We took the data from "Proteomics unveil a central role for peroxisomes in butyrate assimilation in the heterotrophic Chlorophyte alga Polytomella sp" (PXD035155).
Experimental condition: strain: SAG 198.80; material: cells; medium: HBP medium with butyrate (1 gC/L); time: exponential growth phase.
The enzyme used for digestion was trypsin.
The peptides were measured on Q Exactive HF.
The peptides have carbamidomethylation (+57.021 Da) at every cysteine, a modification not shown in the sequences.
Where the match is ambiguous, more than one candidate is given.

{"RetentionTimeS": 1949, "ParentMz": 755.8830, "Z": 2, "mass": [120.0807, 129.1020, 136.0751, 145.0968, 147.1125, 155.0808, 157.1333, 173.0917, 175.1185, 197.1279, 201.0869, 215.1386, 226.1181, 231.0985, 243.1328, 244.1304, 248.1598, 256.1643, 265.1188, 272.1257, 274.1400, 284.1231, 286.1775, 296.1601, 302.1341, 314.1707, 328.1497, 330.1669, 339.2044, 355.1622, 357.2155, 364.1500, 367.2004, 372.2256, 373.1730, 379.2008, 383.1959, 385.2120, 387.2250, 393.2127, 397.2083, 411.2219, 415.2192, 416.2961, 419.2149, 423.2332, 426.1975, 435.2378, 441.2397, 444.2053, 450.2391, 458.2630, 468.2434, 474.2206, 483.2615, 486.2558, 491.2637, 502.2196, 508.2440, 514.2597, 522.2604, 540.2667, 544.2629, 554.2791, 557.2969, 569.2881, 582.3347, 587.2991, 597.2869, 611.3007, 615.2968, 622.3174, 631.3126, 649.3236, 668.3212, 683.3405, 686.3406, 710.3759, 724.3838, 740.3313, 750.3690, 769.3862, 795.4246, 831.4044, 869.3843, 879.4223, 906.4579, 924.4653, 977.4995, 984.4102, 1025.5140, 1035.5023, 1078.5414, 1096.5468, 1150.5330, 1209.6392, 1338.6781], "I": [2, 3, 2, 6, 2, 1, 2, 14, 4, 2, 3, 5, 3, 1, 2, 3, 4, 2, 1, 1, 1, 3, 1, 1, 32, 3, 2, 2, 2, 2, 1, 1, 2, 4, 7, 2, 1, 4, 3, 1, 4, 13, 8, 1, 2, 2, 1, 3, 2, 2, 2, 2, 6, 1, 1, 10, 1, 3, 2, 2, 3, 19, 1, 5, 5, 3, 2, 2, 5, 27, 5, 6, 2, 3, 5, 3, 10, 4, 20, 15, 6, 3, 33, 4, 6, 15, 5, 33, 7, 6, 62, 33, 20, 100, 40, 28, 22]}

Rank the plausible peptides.
TAEIATEALAEYTK
Match probability: 0.99

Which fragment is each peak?
y1-18 at 129.1020; immonium Y at 136.0751; a2 at 145.0968; y1 at 147.1125; b2-18 at 155.0808; b2 at 173.0917; AE internal at 201.0869; EI-28 internal at 215.1386; TE internal at 231.0985; EI internal at 243.1328; y2 at 248.1598; ALA internal at 256.1643; YT internal at 265.1188; a3 at 274.1400; b3-18 at 284.1231; IAT internal at 286.1775; AEI-18 internal at 296.1601; b3 at 302.1341; AEI internal at 314.1707; AEY internal at 364.1500; ATEA internal at 373.1730; a4 at 387.2250; y3-18 at 393.2127; b4-18 at 397.2083; y3 at 411.2219; b4 at 415.2192; a5 at 458.2630; b5-18 at 468.2434; b5 at 486.2558; y4-18 at 522.2604; y4 at 540.2667; b6-18 at 569.2881; b6 at 587.2991; y5 at 611.3007; y6 at 724.3838; y7 at 795.4246; y8-18 at 906.4579; y8 at 924.4653; y9 at 1025.5140; y10-18 at 1078.5414; y10 at 1096.5468; y11 at 1209.6392; y12 at 1338.6781

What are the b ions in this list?
b2, b3, b4, b5 and b6.

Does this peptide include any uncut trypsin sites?
Missed cleavages: none.

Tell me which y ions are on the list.
y1, y2, y3, y4, y5, y6, y7, y8, y9, y10, y11 and y12.